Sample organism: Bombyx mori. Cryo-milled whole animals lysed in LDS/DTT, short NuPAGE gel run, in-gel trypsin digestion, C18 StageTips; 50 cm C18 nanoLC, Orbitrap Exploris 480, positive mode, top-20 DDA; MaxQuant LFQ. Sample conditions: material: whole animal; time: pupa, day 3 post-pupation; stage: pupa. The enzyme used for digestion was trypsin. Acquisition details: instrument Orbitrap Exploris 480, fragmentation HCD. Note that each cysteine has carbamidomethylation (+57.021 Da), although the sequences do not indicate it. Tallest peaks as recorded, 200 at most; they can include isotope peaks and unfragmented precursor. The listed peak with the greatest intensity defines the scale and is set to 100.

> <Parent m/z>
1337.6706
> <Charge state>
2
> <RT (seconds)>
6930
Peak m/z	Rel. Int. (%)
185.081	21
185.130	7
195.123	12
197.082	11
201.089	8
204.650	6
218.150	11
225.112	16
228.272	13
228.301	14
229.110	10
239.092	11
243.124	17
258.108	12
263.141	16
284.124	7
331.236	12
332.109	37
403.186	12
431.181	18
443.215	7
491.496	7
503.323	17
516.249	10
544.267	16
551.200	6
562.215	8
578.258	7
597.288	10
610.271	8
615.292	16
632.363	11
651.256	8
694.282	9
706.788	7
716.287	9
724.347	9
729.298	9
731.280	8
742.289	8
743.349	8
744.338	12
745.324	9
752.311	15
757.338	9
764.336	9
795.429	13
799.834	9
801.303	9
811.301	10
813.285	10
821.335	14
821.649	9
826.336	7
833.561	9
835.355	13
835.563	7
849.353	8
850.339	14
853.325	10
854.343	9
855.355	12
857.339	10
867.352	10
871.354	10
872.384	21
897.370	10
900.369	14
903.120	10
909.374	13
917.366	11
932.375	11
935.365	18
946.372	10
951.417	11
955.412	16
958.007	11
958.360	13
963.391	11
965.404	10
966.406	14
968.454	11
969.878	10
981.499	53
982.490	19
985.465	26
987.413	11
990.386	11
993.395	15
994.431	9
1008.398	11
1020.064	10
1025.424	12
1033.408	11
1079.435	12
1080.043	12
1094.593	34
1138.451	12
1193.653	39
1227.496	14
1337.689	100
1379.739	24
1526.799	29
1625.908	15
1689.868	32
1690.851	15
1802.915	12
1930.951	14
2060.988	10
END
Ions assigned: 218.150 (y2 +AK), 331.236 (y3 +I), 503.323 (y5 +TA), 632.363 (y6 +E), 795.429 (y7 +Y), 981.499 (y9 +GE), 1094.593 (y10 +I), 1193.653 (y11 +V), 1379.739 (y13 +SV), 1526.799 (y14 +M[+15.9949]), 1689.868 (y15 +Y), 1802.915 (y16 +L), 1930.951 (y17 +Q), 332.109 (b3 +TDD), 431.181 (b4 +V), 544.267 (b5 +L), 615.292 (b6 +A), 744.338 (b7 +E), 872.384 (b8 +Q), 985.465 (b9 +L), 597.288 (b6-H2O), 968.454 (b9-NH3), 403.186 (a4), 443.215 (internal-DDVL)
Peptide: TDDVLAEQLYM[+15.9949]SVVIGEYETAIAK
Estimated confidence: 0.99
Explained intensity: 32%; Bond coverage: 17 of 23; Observed mass: 2673.327 Da; Order taken from the database: T1-D3, S12-V13, G16-E17, T20-A21, A23-K24